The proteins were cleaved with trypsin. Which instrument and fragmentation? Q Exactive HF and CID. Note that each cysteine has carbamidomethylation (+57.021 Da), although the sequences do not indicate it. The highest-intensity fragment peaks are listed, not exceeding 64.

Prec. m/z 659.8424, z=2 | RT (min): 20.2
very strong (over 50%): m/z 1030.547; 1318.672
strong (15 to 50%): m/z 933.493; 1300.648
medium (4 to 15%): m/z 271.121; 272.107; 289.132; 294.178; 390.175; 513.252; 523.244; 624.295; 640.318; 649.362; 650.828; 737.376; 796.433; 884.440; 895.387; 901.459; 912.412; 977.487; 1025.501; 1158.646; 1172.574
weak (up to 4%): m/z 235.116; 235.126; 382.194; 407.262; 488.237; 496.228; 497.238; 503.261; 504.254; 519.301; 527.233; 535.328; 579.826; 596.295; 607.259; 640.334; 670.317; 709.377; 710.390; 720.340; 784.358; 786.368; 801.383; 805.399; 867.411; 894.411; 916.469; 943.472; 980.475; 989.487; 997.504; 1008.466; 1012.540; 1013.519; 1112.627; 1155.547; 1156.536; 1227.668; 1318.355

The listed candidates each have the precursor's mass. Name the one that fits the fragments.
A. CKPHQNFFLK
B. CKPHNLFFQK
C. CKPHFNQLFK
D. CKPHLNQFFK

It is C, CKPHFNQLFK.

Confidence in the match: firm, 99%
Ion assignments: 271.121 -> b2-H2O, 272.107 -> b2-NH3, 289.132 -> b2, 294.178 -> y2, 390.175 -> internal FNQ, 407.262 -> y3, 496.228 -> internal PHFN, 503.261 -> internal FNQL, 504.254 -> b8-H2O^2, 513.252 -> b8^2, 523.244 -> b4, 527.233 -> internal HFNQ, 535.328 -> y4, 579.826 -> y9^2, 649.362 -> y5, 650.828 -> precursor-H2O^2, 670.317 -> b5, 737.376 -> internal PHFNQL, 784.358 -> b6, 796.433 -> y6, 894.411 -> b7-H2O, 895.387 -> b7-NH3, 912.412 -> b7, 916.469 -> y7-NH3, 933.493 -> y7, 997.504 -> a8, 1008.466 -> b8-NH3, 1013.519 -> y8-NH3, 1025.501 -> b8, 1030.547 -> y8, 1155.547 -> b9-NH3, 1158.646 -> y9, 1172.574 -> b9, 1318.672 -> precursor